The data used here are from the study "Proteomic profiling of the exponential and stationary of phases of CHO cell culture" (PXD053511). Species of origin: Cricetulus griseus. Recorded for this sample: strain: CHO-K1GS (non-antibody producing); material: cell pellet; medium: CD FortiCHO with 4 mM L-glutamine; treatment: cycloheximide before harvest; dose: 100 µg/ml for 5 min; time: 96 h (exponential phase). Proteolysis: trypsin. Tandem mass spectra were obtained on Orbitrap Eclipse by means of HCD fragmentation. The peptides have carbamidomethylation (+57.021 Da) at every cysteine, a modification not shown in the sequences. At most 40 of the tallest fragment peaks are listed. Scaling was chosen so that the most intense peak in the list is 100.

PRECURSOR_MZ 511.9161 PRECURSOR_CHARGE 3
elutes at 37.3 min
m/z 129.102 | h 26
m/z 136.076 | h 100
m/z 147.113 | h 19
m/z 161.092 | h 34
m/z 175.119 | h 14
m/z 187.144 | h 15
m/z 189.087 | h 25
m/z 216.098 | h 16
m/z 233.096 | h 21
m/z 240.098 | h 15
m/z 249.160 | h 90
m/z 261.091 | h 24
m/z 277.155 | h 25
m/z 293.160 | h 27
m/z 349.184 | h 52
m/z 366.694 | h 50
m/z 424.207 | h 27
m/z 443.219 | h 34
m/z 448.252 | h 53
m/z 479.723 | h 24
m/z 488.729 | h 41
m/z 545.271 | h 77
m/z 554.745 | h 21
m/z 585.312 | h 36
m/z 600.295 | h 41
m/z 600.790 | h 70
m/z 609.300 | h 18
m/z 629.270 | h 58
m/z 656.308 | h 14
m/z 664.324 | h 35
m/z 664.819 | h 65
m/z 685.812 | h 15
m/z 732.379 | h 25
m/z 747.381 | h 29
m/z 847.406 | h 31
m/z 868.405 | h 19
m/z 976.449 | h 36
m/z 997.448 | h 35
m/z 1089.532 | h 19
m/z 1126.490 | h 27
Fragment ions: 161.092 is a2, 175.119 is y1, 189.087 is b2, 216.098 is internal-SQ, 293.160 is y5^2+, 349.184 is y3, 366.694 is y6^2+, 424.207 is y7^2+, 448.252 is y4, 479.723 is y8-18^2+, 488.729 is y8^2+, 545.271 is y9^2+, 585.312 is y5, 600.295 is y10-18^2+, 600.790 is y10-17^2+, 609.300 is y10^2+, 664.324 is y11-18^2+, 664.819 is y11-17^2+, 732.379 is y6, 847.406 is y7, 976.449 is y8, 1089.532 is y9
Leading candidate: TSQQLEDFHVSSR
Match confidence: almost certain, 99%
Competing matches: -
Mods: none
Elemental formula: C64H100N20O24
Mass error: +3.0 ppm
Explained intensity: 58%
Cleavages seen: 10 of 12
Order not shown by the fragments: T1-S2